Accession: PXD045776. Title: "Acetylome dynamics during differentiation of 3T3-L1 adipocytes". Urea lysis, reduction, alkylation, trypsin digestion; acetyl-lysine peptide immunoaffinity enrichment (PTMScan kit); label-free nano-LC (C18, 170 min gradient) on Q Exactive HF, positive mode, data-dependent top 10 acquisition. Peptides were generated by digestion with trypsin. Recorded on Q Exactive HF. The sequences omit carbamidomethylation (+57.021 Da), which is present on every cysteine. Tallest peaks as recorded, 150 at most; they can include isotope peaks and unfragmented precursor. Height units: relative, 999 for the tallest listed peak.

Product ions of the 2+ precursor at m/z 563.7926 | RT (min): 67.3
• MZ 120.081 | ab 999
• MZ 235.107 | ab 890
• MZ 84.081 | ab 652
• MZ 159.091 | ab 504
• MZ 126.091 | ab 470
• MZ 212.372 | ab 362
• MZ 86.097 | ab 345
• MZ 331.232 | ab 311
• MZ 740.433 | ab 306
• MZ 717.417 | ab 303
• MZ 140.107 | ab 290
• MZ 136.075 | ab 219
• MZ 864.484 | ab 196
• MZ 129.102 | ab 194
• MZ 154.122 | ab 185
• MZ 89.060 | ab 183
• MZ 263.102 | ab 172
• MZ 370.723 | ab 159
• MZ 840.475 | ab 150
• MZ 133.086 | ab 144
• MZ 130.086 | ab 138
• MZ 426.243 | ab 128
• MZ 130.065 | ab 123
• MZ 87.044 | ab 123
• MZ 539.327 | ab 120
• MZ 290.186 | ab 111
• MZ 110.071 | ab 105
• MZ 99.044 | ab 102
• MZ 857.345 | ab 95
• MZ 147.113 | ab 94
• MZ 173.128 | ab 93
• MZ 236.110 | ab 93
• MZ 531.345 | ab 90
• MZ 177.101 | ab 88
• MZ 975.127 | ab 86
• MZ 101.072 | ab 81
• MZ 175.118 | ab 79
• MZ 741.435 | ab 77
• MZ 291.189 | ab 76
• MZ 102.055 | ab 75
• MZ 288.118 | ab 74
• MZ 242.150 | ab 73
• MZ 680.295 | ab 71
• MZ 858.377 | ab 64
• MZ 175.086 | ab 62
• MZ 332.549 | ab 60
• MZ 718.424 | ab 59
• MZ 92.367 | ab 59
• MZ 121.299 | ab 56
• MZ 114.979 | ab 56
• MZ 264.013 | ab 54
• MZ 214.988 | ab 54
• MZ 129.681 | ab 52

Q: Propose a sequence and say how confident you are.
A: DFFGETVK(+56.03)K
ID confidence: 0.90

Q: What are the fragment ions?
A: 84.081 -> immonium K-NH3, 102.055 -> immonium E, 120.081 -> immonium F, 129.102 -> y1-H2O, 130.086 -> y1-NH3, 147.113 -> y1, 235.107 -> a2, 236.110 -> a2 M+1, 263.102 -> b2, 288.118 -> GET internal, 331.232 -> y2, 531.345 -> y4, 717.417 -> y6, 718.424 -> y6 M+1, 864.484 -> y7

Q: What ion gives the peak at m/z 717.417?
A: Identity of m/z 717.417: y6 - the last 6 residues (GETVKK), charge 1+.

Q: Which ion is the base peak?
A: Ion: immonium F. m/z: 120.081. Corresponds to the immonium ion of phenylalanine.